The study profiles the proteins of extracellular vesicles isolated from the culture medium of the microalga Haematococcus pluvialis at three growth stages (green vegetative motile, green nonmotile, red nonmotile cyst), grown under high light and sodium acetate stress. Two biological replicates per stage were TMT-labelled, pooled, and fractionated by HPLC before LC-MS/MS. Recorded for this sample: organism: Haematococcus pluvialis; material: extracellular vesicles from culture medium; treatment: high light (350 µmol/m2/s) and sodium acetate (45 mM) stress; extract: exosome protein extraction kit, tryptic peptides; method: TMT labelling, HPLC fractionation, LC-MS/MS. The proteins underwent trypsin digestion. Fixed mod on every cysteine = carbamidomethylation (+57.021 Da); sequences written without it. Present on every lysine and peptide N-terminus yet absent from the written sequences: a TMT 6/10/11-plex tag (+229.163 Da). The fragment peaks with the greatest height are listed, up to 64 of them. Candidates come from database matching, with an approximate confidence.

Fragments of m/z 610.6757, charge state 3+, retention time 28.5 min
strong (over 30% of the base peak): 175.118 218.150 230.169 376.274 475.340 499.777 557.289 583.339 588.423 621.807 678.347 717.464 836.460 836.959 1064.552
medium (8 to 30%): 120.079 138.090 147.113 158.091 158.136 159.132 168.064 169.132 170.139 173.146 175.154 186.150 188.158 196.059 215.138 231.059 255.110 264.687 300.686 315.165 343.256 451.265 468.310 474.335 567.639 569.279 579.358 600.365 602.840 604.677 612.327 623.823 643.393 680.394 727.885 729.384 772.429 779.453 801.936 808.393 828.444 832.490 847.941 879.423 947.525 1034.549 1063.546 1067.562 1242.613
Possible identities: {"VRDPVSDDELVK": "90%"}
PTMs: only the fixed ones; Theoretical neutral mass: 1829.0300 Da; Precursor error: -13.5 ppm; Share of listed intensity explained: 46%; Precursor neutral mass: 1829.005 Da; Stretches of unproven order: V1-D3, P4-V5
What each peak is: whole tag at 230.17, b3++ at 300.69, y1+ at 376.27, b2-NH3+ at 468.31, y2+ at 475.34, b7++ at 499.78, b8++ at 557.29, b3-NH3+ at 583.34, y3+ at 588.42, b3+ at 600.37, precursor-H2O+++ at 604.68, b9++ at 621.81, b10++ at 678.35, b4-NH3+ at 680.39, y4+ at 717.46, b11++ at 727.89, b5-NH3+ at 779.45, y5+ at 832.49, y6+ at 947.53, y7+ at 1034.55, b9+ at 1242.61